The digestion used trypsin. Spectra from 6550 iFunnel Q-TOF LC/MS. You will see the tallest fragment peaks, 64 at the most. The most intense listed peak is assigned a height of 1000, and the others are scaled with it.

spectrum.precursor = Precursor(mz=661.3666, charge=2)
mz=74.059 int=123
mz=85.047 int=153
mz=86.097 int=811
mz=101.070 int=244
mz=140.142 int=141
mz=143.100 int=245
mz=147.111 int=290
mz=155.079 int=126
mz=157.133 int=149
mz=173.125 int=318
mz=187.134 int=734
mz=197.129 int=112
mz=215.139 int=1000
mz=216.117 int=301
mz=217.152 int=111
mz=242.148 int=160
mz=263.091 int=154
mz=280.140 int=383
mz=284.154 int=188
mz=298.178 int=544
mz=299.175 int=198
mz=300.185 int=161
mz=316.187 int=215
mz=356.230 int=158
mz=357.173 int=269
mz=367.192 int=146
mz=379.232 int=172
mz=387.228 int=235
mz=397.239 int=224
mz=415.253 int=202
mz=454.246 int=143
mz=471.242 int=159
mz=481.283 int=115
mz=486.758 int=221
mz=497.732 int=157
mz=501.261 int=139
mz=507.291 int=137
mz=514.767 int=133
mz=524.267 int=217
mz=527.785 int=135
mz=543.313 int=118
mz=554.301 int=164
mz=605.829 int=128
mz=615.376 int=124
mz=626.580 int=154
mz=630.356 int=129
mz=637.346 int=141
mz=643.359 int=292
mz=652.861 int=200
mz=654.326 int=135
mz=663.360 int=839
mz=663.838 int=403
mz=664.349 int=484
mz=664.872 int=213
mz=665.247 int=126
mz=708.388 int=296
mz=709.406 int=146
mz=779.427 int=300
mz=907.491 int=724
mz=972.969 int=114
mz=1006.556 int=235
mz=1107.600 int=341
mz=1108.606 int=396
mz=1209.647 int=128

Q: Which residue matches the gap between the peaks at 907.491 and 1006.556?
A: A difference of 99.065 is observed; it matches valine (V), residue mass 99.068.

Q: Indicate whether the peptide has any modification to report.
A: None to report.

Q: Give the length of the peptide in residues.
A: It contains 12 residues.

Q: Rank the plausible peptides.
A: ITTVQAAIDYVK [99%]

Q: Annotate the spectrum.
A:
m/z 215.139: b2
m/z 86.097: imm(L/I)
m/z 907.491: y8
m/z 298.178: b3-H2O
m/z 1108.606: y10 isotope
m/z 1107.600: y10
m/z 779.427: y7
m/z 708.388: y6
m/z 147.111: y1
m/z 101.070: imm(Q)
m/z 1006.556: y9
m/z 397.239: b4-H2O
m/z 524.267: y4
m/z 316.187: b3
m/z 415.253: b4
m/z 652.861: parent-NH3++
m/z 554.301: y10++
m/z 454.246: y8++
m/z 637.346: y5
m/z 74.059: imm(T)
m/z 543.313: b5
m/z 197.129: b2-H2O

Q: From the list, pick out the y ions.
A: y1, y4, y5, y6, y7, y8, y9 and y10.

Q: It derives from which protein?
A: Acyl carrier protein (acpP, Q88LL5), residues 63 to 74.